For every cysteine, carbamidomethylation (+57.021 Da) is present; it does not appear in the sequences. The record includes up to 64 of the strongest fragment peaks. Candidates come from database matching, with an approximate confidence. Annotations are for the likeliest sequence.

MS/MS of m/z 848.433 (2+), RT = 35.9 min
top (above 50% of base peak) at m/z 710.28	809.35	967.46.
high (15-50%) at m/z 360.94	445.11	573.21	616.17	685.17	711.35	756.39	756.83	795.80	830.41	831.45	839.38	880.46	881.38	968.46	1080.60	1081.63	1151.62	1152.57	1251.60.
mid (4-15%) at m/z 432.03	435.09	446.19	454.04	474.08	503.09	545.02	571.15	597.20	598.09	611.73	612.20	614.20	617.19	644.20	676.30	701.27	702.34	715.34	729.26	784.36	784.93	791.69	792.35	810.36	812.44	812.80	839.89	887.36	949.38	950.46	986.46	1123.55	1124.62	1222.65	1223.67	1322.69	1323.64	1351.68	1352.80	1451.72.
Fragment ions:
| m/z | ion |
|---|---|
| 445.11 | y4+ |
| 474.08 | b4+ |
| 573.21 | y5+ |
| 598.09 | b6-H2O+ |
| 611.73 | y12++ |
| 616.17 | b6+ |
| 617.19 | b6+ M+1 |
| 676.30 | y13++ |
| 701.27 | a7+ |
| 710.28 | y6+ |
| 711.35 | y6+ M+1 |
| 729.26 | b7+ |
| 756.39 | y14++ |
| 792.35 | y7-NH3+ |
| 809.35 | y7+ |
| 810.36 | y7+ M+1 |
| 839.38 | precursor-H2O++ |
| 880.46 | y8+ |
| 881.38 | y8+ M+1 |
| 887.36 | b9+ |
| 949.38 | y9-H2O+ |
| 950.46 | y9-NH3+ |
| 967.46 | y9+ |
| 968.46 | y9+ M+1 |
| 986.46 | b10+ |
| 1080.60 | y10+ |
| 1081.63 | y10+ M+1 |
| 1123.55 | b11+ |
| 1124.62 | b11+ M+1 |
| 1151.62 | y11+ |
| 1152.57 | y11+ M+1 |
| 1222.65 | y12+ |
| 1223.67 | y12+ M+1 |
| 1251.60 | b12+ |
| 1322.69 | b13+ |
| 1323.64 | b13+ M+1 |
| 1351.68 | y13+ |
| 1352.80 | y13+ M+1 |
Assignment: IACEAALSAVHQAQAR
ID confidence: firm
Other possibilities: none in contention
Modifications: only the fixed ones | Calculated mass: 1694.8522 Da | Residues whose order the peaks leave open: I1-A2, Q14-R16

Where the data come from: Sample: Rhizobium cf. leguminosarum. Experimental condition: material: whole cell lysate; treatment: sulfoquinovose. The protein sample was treated with trypsin for digestion. The instrument in this experiment was LTQ Orbitrap Elite; ions were fragmented by CID. Low-resolution MS/MS; allow 0.5 m/z on fragment masses.